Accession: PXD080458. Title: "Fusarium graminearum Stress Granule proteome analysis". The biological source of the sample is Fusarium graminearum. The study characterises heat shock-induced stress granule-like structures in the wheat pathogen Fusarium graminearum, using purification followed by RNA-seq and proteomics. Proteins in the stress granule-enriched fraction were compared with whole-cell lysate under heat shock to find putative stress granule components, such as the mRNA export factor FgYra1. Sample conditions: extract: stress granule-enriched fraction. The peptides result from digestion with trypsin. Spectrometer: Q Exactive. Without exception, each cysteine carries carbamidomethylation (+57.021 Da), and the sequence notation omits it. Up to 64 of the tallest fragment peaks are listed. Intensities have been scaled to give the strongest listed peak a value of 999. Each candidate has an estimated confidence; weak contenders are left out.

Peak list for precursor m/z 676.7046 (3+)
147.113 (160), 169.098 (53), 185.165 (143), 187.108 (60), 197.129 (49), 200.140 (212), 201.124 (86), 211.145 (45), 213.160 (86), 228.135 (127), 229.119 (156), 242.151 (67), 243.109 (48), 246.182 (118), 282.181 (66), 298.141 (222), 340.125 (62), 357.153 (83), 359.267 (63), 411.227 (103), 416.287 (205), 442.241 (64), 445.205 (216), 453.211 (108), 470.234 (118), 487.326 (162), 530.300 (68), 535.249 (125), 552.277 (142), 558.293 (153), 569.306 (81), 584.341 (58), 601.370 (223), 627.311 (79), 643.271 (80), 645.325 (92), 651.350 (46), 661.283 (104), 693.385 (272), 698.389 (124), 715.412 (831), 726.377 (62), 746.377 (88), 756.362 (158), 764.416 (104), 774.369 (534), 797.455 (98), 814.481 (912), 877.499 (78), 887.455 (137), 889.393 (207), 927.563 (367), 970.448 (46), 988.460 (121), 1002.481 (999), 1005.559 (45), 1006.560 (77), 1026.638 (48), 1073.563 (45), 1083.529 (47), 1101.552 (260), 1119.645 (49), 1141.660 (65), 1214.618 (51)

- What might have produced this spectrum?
  LPAEFSEIDVLVNNAGLVK
ID confidence: almost certain, 98%
Other possibilities: none

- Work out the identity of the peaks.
  147.113 [y(1)], 169.098 [int PA], 185.165 [int VL-CO], 201.124 [int ID-CO], 211.145 [b(2)], 213.160 [int VL], 229.119 [int ID], 242.151 [int AGL], 243.109 [int NAG], 246.182 [y(2)], 282.181 [b(3)], 298.141 [int PAE], 357.153 [int NNAG], 359.267 [y(3)], 411.227 [b(4)], 416.287 [y(4)], 487.326 [y(5)], 530.300 [a(5)], 558.293 [b(5)], 584.341 [y(6)-NH3], 601.370 [y(6)], 627.311 [b(6)-H2O], 645.325 [b(6)], 661.283 [int PAEFSE], 698.389 [y(7)-NH3], 715.412 [y(7)], 746.377 [a(7)], 756.362 [b(7)-H2O], 774.369 [b(7)], 797.455 [y(8)-NH3], 814.481 [y(8)], 887.455 [b(8)], 927.563 [y(9)], 1002.481 [b(9)], 1026.638 [y(10)], 1083.529 [b(10)-H2O], 1101.552 [b(10)], 1141.660 [y(11)]